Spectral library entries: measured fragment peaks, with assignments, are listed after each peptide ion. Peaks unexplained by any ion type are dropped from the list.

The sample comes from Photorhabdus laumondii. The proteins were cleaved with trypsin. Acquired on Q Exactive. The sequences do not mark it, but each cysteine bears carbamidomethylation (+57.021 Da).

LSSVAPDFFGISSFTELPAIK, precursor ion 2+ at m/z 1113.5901
201.1238 16 b2
213.0875 23 PD internal
256.1296 18 SSV-18 internal
270.1451 35 b3-18
274.1409 18 SSV internal
345.1763 45 SSVA internal
360.1560 26 PDF internal
369.2144 26 b4-18
428.2878 93 y4
430.2666 16 a5
440.2521 21 b5-18
458.2633 14 b5
541.3721 19 y5
677.3303 20 PDFFGI internal
771.4704 14 y7
884.9638 21 y16^2
1005.5620 20 y9
1092.5955 66 y10
1262.7032 58 y12
1409.7716 28 y13
1556.8340 14 y14
1768.9211 100 y16
1839.9570 17 y17
How sure: 99%

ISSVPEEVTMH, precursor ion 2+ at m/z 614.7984
86.0972 73 imm(L/I)
110.0718 5 imm(H)
156.0769 26 y1
159.1130 16 SV-28 internal
173.1288 19 a2
183.1130 11 b2-18
187.1080 3 SV internal
199.1081 4 PE-28 internal
201.1235 28 b2
227.1029 9 PE internal
270.1450 80 b3-18
287.1172 12 y2
288.1553 14 b3
356.1453 16 PEE internal
369.2137 15 b4-18
388.1655 21 y3
421.6895 47 y7^2
455.2126 14 VPEE internal
487.2342 9 y4
556.2623 14 PEEVT internal
687.3027 10 PEEVTM internal
745.3168 5 y6
824.3632 6 y7-18
842.3718 100 y7
941.4385 4 y8
1028.4666 10 y9
1115.5070 11 y10
How sure: 99%

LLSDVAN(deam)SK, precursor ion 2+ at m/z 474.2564
72.0816 18 imm(V)
84.0815 6 imm(K-17)
86.0972 100 imm(L/I)
129.1026 11 y1-18
130.0865 2 y1-17
147.1130 6 y1
187.0717 2 AN(deam) internal
199.1807 58 a2
227.1756 16 b2
234.1451 18 y2
286.1407 3 DVA internal
302.1348 5 SDV internal
349.1709 6 y3
373.1739 2 SDVA internal
420.2088 7 y4
519.2787 8 y5
634.3056 4 y6
721.3366 45 y7
834.4214 8 y8
How sure: 99%